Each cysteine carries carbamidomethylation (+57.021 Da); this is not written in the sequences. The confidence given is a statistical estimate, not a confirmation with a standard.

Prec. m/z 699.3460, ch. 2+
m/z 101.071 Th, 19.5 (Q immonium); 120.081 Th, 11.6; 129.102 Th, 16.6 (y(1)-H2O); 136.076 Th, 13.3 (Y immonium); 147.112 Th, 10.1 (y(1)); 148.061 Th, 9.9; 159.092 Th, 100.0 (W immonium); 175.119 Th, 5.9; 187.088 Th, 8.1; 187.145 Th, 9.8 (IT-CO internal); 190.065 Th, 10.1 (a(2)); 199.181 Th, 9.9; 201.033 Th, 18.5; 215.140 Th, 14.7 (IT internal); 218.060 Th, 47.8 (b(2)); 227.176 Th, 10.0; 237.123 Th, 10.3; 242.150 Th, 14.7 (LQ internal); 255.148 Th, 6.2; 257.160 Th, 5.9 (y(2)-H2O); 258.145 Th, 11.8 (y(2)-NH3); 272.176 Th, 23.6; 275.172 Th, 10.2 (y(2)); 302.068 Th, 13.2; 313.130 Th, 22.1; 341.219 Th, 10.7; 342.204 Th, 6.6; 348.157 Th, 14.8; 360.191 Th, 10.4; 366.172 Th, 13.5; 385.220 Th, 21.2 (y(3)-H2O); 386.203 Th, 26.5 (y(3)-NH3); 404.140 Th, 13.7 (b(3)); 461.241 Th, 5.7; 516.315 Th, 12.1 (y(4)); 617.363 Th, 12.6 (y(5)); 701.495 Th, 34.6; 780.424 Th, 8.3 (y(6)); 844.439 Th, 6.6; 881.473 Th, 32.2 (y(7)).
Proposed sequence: GCWITYTLQQK
Reliability: very high
Modifications: only the fixed ones
Elemental formula: C63H96N16O18S
Error: -2.5 ppm
Species: Mus musculus
Precursor neutral mass: 1396.677 Da
Cleavage: one end was not made by the enzyme
Order taken from the database: G1-C2, L8-Q9

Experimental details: The sample was obtained from Mus musculus. Enzymatic digestion was performed using trypsin. What were the spectra measured on? Q Exactive HF.